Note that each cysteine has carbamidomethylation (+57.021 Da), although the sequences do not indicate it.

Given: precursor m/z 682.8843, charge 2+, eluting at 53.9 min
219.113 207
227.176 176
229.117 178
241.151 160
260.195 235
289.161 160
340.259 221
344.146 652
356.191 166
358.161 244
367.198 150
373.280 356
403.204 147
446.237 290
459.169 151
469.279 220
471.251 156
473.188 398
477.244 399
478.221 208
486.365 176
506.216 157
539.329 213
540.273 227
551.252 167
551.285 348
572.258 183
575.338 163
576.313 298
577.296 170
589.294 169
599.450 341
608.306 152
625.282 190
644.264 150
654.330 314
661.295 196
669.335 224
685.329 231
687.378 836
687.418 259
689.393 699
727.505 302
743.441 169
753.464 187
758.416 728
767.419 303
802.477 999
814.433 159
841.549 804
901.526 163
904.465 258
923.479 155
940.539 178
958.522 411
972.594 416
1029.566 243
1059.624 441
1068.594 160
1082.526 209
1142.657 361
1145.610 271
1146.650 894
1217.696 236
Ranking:
* FASSMNQLLLLK (prob. 99%)
Mods: none
Calculated mass: 1363.7534 Da
Share of listed intensity explained: 27%
Bond coverage: 10 of 11
Order not fixed by the main ion series: L11-K12
Matched peaks: 260.195: y2 | 373.280: y3 | 486.365: y4 | 599.450: y5 | 727.505: y6 | 841.549: y7 | 972.594: y8 | 1059.624: y9 | 1146.650: y10 | 1217.696: y11 | 219.113: b2 | 340.259: internal-LLL | 356.191: internal-NQL | 469.279: internal-NQLL

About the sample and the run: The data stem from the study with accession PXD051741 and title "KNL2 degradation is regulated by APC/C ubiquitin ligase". Sampled organism(s): Arabidopsis thaliana. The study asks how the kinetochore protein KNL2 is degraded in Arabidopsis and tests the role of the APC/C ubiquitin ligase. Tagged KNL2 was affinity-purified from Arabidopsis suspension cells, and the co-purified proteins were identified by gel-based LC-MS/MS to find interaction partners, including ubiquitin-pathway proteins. Recorded for this sample: extract: IgG bead affinity purification, in-gel tryptic digest. enzyme=trypsin. The peptides were measured on maXis.